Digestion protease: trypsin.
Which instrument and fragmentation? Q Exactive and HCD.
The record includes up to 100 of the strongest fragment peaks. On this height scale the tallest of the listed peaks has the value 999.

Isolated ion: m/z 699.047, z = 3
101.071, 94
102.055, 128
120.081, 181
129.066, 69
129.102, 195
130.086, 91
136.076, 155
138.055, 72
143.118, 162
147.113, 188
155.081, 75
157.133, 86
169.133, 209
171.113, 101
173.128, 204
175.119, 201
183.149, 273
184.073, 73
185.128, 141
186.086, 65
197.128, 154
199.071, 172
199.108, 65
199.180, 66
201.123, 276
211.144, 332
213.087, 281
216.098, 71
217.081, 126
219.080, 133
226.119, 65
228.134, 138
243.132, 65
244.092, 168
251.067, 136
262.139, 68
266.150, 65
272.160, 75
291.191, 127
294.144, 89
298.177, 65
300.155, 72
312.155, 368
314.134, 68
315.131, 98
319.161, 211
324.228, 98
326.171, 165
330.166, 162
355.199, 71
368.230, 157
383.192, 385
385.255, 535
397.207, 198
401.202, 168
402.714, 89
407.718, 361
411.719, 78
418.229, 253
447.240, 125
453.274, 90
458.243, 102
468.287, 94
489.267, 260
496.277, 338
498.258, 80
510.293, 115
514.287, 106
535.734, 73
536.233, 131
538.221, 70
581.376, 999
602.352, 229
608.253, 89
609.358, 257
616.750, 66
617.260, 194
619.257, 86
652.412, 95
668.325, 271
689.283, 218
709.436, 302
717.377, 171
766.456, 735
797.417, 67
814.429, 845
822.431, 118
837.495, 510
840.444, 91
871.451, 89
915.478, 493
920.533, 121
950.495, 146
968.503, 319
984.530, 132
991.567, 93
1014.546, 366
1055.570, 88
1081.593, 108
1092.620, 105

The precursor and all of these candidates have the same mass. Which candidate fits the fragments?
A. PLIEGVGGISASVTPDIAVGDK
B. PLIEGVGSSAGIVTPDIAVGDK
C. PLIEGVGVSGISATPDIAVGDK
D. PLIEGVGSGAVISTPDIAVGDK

Candidate B: PLIEGVGSSAGIVTPDIAVGDK.

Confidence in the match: almost certain, 99%
Peak identities: y1 147.113, y2 262.139, y3 319.161, y4 418.229, y5 489.267, y6 602.352, y7 717.377, y8 814.429, y8 2+ 407.718, y9 915.478, y9 2+ 458.243, y10 1014.546, b2 211.144, b3 324.228, b4 453.274, b5 510.293, b6 609.358, b9 840.444, b11 968.503, b12 1081.593, y1-H2O 129.102, y1-NH3 130.086, y4-NH3 401.202, b9-H2O 822.431, b11-H2O 950.495, a2 183.149, int(SAG) 216.098, int(AVG) 228.134, int(VTP) 298.177, int(IEG) 300.155, int(TPD) 314.134, int(PDI) 326.171, int(PDIA) 397.207, int(PDIAV) 496.277, immonium E 102.055